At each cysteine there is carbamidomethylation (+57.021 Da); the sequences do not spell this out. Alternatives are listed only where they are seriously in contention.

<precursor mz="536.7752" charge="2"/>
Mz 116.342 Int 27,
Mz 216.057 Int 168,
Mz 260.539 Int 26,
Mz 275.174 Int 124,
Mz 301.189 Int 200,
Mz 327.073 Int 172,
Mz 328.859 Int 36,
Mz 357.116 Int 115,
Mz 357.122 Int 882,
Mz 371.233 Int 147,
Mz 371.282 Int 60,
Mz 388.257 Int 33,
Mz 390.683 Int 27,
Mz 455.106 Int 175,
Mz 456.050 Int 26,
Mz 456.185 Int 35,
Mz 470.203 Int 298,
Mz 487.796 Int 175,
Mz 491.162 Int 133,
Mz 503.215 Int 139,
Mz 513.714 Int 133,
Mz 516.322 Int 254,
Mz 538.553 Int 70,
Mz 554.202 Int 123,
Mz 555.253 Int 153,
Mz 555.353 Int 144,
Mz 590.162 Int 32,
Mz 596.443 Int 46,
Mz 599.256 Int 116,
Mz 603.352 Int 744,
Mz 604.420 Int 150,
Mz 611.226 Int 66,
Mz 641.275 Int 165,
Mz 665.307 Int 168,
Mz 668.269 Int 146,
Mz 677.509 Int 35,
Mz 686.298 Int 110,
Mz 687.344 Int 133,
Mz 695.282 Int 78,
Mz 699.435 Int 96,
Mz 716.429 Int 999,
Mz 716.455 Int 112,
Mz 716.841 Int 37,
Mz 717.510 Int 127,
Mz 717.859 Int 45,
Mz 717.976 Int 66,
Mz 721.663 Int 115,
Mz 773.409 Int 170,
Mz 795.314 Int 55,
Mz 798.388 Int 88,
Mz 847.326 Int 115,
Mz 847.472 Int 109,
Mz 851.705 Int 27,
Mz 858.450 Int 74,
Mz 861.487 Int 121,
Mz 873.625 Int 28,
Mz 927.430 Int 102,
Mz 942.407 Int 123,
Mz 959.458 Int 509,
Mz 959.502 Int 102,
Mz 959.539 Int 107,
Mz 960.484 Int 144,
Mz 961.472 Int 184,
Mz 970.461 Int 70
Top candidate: LY(ph)ISQLQK [0.99]
Formula: C46H78N11O16P | Bond coverage: 6 of 7 | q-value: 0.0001 | Source protein: Breast cancer metastasis-suppressor 1-like protein (BRMS1L, Q5PSV4) | Organism: Homo sapiens | Neutral mass: 1071.536 Da
Fragment assignments:
y2: 275.17
y3: 388.26
y4: 516.32
y5: 603.35
y6: 716.43
y7: 959.46
b2: 357.12
b3: 470.20
b6: 798.39
y3-NH3: 371.23
b5-NH3: 668.27
p-H3PO4^2+: 487.80

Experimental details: organism=Homo sapiens. Sample conditions: strain: HEK293T; material: cell lysate; extract: TiO2 phosphopeptide enrichment. The enzyme used for digestion was trypsin.